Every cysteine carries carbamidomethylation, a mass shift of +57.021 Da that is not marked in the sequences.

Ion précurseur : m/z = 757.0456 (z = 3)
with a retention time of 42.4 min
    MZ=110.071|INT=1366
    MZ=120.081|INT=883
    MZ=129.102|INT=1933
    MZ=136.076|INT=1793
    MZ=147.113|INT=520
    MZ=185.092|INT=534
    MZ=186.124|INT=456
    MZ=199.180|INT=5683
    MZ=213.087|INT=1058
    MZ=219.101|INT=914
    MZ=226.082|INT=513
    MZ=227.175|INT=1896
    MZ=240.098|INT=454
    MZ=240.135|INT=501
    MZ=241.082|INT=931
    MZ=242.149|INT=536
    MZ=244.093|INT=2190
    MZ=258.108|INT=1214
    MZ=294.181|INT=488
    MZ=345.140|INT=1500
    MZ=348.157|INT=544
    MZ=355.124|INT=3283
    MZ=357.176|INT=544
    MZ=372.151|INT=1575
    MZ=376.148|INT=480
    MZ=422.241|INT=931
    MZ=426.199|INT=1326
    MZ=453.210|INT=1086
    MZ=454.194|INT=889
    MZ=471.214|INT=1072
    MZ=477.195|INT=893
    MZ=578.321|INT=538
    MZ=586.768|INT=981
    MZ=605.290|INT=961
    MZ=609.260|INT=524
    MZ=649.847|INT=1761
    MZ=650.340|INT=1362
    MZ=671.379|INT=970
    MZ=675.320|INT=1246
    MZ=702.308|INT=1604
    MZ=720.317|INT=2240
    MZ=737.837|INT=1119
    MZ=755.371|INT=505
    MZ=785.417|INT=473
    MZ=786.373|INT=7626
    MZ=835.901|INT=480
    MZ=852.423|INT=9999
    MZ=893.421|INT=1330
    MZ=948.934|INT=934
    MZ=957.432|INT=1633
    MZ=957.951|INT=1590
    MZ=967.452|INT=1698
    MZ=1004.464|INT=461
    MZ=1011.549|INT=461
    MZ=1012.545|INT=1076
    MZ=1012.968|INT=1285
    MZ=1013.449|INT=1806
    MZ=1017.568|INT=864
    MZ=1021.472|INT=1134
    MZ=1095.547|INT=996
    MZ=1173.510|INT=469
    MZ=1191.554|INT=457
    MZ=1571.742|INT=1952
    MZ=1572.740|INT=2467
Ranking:
#1 LLQENVPSYEKDPGFEQFK isolated at M+1 (prob. 90%)
Molecular formula: C104H154N24O33; Backbone bonds with an ion: 11 of 18; Measured neutral mass: 2268.115 Da (M+1 peak); Order not fixed by the main ion series: Q3-N5, S8-E10, G14-E16
Fragment ions: y1 147.11 | y2 294.18 | y3 422.24 | y6 755.37 | y7 852.42 | y8 967.45 | y9 1095.55 | y12++ 737.84 | y13 1571.74 | y13++ 786.37 | y14++ 835.90 | y17++ 1021.47 | b2 227.18 | y1-H2O 129.10 | y16-NH3++ 948.93 | y17-NH3++ 1012.97 | a2 199.18 | int. PS 185.09 | int. DP 213.09 | int. EN-H2O 226.08 | int. QE-H2O 240.10 | int. LQ 242.15 | int. EN 244.09 | int. QE 258.11 | int. PSY 348.16 | int. QEN 372.15 | int. PSYE 477.20 | int. PSYEK 605.29 | int. PSYEKD 720.32 | Imm-F 120.08 | Imm-Y 136.08 | y13 isotope 1572.74

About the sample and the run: organism=Homo sapiens. Protein digestion was performed with trypsin. Method used for fragmentation: HCD.